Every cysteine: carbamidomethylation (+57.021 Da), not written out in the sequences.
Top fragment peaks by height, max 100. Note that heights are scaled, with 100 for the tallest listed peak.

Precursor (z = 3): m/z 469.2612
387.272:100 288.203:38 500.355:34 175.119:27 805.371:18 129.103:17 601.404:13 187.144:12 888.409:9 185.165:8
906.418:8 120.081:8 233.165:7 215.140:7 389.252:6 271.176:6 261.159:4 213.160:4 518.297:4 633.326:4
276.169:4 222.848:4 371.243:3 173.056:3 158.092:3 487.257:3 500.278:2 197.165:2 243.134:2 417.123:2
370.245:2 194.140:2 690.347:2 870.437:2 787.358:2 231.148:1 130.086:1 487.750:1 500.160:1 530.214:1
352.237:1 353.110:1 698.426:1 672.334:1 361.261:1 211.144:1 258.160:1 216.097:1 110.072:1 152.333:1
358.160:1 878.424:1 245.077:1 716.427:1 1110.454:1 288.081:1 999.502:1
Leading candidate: KFLEDGDTLVIR - firm
Calculated mass: 1404.7613 Da
Intensity explained: 89%
Backbone bonds with an ion: 10 of 11
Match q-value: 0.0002
Measured neutral mass: 1404.762 Da
Peak labels:
  175.12 y1
  288.20 y2
  387.27 y3
  194.14 y3^2+
  500.36 y4
  601.40 y5
  716.43 y6
  276.17 b2
  389.25 b3
  518.30 b4
  633.33 b5
  690.35 b6
  805.37 b7
  906.42 b8
  158.09 y1-NH3
  271.18 y2-NH3
  370.25 y3-NH3
  698.43 y6-H2O
  999.50 y9-H2O
  258.16 b2-H2O
  371.24 b3-H2O
  672.33 b6-H2O
  787.36 b7-H2O
  888.41 b8-H2O
  361.26 a3
  878.42 a8
  173.06 int DG
  185.17 int LV-CO
  187.14 int TL-CO
  213.16 int LV
  215.14 int TL
  233.17 int FL-CO
  243.13 int LE
  245.08 int ED
  261.16 int FL
  288.08 int DGD
  358.16 int LED
  417.12 int EDGD
  120.08 immonium F

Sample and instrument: The sample derives from Verticillium dahliae JR2. Experimental condition: strain: JR2; material: mycelium; medium: simulated xylem medium; time: 2 days; extract: GFP pull-down eluate. Enzymatic digestion was performed using trypsin. MS used: Q Exactive HF. Multiply charged fragments may be listed at their singly charged m/z, since the data were charge-deconvoluted.